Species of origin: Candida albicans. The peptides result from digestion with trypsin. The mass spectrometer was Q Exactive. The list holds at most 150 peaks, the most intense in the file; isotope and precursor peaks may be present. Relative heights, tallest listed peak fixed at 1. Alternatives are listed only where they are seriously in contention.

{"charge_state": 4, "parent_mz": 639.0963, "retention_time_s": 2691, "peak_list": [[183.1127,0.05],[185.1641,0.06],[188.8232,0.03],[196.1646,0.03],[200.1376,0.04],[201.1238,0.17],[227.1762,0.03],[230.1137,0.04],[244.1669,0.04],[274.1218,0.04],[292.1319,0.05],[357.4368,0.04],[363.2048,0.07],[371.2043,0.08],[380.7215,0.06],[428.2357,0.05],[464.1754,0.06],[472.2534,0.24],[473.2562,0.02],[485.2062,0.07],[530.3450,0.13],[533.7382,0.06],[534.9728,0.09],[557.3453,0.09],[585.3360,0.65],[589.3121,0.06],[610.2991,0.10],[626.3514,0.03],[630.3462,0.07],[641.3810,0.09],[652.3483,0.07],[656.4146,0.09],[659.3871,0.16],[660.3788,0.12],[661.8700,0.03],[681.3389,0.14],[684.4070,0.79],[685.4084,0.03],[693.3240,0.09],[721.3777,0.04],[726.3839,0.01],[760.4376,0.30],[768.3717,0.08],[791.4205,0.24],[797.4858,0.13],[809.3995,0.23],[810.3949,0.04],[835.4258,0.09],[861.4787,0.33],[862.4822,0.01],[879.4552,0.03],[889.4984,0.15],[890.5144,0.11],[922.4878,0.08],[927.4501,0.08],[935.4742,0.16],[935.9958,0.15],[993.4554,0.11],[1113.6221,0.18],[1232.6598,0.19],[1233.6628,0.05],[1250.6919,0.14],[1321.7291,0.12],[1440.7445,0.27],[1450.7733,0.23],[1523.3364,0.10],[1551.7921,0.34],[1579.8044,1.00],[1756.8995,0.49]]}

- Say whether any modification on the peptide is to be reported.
  No modifications to list.

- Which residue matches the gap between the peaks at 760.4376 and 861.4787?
  Measured gap 101.0411 versus residue mass 101.0477: a match to threonine (T).

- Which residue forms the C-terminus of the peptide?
  Residue: lysine (K).

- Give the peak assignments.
  * 530.35 = y4
* 659.39 = y5 +E
* 760.44 = y6 +T
* 380.72 = y6++
* 861.48 = y7 +T
* 1232.66 = y10 +EEI
* 652.35 = y11++ +A
* 1440.74 = y12 +H
* 835.43 = y14++ +TQ
* 1756.90 = y15 +S
* 935.47 = y16++ +I
* 371.20 = b3 +RVD
* 472.25 = b4 +T
* 585.34 = b5 +I
* 684.41 = b6 +V
* 797.49 = b7 +I
* 1113.62 = b10 +STQ
* 1250.69 = b11 +H
* 1321.73 = b12 +A
* 1450.77 = b13 +E
* 1579.80 = b14 +E
* 200.14 = y3-NH3++
* 641.38 = y5-H2O
* 1551.79 = y13-NH3
* 557.35 = a5
* 656.41 = a6
* 183.11 = int IS-H2O
* 201.12 = int IS
* 230.11 = int TQ
* 473.26 = b4 13C
* 685.41 = b6 13C
* 862.48 = y7 13C
* 1233.66 = y10 13C

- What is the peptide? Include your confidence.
  1) RVDTIVISTQHAEEITTENLRK: secure

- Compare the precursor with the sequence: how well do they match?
  Calculation gives m/z 639.0962, hence an error of +0.1 ppm.

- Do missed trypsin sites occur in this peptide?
  Yes; the enzyme missed 2, after R1 and R21.